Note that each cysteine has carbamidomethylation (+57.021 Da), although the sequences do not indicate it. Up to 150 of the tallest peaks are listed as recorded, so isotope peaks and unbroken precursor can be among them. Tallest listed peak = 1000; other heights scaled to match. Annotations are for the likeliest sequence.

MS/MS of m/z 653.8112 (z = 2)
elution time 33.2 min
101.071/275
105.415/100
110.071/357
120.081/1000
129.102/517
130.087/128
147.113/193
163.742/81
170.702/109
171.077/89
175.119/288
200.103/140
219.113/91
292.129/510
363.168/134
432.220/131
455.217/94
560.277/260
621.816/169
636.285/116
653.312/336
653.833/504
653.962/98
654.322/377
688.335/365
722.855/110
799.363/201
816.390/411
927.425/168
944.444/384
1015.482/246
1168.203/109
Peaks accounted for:
120.081	immonium F
292.129	b3
816.390	y6
944.444	y7
688.335	y5
175.119	y1
101.071	immonium Q
560.277	y4
1015.482	y8
799.363	y6-NH3
927.425	y7-NH3
200.103	internal AQ
363.168	b4
432.220	y3
219.113	internal FA
Peptide: SGFAQQQQQER [0.99]
PTMs: none
Molecular formula: C53H83N19O20
Error: +1.3 ppm
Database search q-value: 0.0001

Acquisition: Sample source (organism): Mus musculus. Sample details: material: embryonic stem cells; genotype: Usp7 knockout; treatment: anti-USP7 immunoprecipitation; extract: USP7 immunoprecipitate. The digestion used trypsin. Tandem mass spectra were obtained on Q Exactive Plus.